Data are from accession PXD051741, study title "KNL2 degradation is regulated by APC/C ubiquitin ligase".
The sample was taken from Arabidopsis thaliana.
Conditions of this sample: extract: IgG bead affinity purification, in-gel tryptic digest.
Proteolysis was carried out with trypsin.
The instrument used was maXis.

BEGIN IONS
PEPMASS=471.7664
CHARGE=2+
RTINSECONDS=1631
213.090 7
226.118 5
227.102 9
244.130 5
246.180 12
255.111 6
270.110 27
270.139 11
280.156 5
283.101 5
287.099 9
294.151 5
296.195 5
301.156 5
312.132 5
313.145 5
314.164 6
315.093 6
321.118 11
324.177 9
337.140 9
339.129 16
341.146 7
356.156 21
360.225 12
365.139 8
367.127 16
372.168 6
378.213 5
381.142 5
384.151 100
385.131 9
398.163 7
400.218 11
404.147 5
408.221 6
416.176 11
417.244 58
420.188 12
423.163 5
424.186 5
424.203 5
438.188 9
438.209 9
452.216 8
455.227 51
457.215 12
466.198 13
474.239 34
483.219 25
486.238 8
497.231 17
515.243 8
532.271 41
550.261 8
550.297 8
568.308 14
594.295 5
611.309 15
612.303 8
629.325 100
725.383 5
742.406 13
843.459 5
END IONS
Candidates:
1. VTLPDGNVK (99%)
Modified residues: none | Chemical formula: C41H71N11O14 | Calculated monoisotopic mass: 941.5182 Da | Mass error: +0.1 ppm | Explained intensity: 50% | Bonds covered: 7 of 8 | Measured neutral mass: 941.518 Da
Annotation: 246.180 -> y2+ | 360.225 -> y3+ | 417.244 -> y4+ | 532.271 -> y5+ | 629.325 -> y6+ | 742.406 -> y7+ | 843.459 -> y8+ | 400.218 -> y4-NH3+ | 515.243 -> y5-NH3+ | 611.309 -> y6-H2O+ | 612.303 -> y6-NH3+ | 725.383 -> y7-NH3+ | 296.195 -> b3-H2O+ | 270.110 -> int(PDG) | 287.099 -> int(DGN) | 384.151 -> int(PDGN) | 483.219 -> int(PDGNV)